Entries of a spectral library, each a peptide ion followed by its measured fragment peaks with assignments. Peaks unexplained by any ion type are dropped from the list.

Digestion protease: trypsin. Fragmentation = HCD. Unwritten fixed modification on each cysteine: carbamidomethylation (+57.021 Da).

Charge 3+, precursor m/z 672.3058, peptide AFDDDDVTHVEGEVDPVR
173.129 | 29 <internal VT-CO>
175.119 | 22 <y1+>
183.113 | 7 <internal VT-H2O>
191.118 | 75 <a2+>
201.124 | 11 <internal VT>
219.113 | 17 <b2+>
231.061 | 7 <internal DD>
235.108 | 15 <internal FD-CO>
239.113 | 7 <internal TH>
263.103 | 8 <internal FD>
274.188 | 7 <y2+>
338.183 | 7 <internal VTH>
346.088 | 9 <internal DDD>
354.214 | 8 <y3-NH3+>
371.241 | 100 <y3+>
461.117 | 15 <internal DDDD>
568.787 | 14 <y10++>
585.339 | 6 <y5+>
619.311 | 11 <y11++>
714.369 | 9 <y6+>
726.367 | 6 <y13++>
771.406 | 18 <y7+>
783.873 | 9 <y14++>
841.386 | 12 <y15++>
890.395 | 6 <y16-NH3++>
898.903 | 38 <y16++>
900.441 | 41 <y8+>
999.514 | 32 <y9+>
1136.567 | 13 <y10+>
1237.619 | 16 <y11+>
P(correct): 0.99

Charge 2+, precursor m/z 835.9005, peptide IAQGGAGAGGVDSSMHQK
185.129 | 25 <b2+>
186.088 | 29 <internal QG>
200.104 | 12 <internal AQ>
257.125 | 11 <internal AQG>
257.160 | 11 <y2-H2O+>
258.147 | 19 <y2-NH3+>
313.186 | 12 <b3+>
314.146 | 21 <internal AQGG>
370.210 | 17 <b4+>
412.231 | 44 <y3+>
427.233 | 14 <b5+>
543.273 | 15 <y4+>
587.277 | 16 <y12++>
717.335 | 51 <y6+>
735.328 | 64 <y16-NH3++>
743.839 | 13 <y16++>
779.361 | 32 <y17++>
827.400 | 16 <precursor-NH3++>
832.363 | 45 <y7+>
988.450 | 23 <y9+>
1045.477 | 100 <y10+>
1116.512 | 40 <y11+>
1173.535 | 85 <y12+>
1244.566 | 20 <y13+>
1358.599 | 73 <y15+>
P(correct): 0.99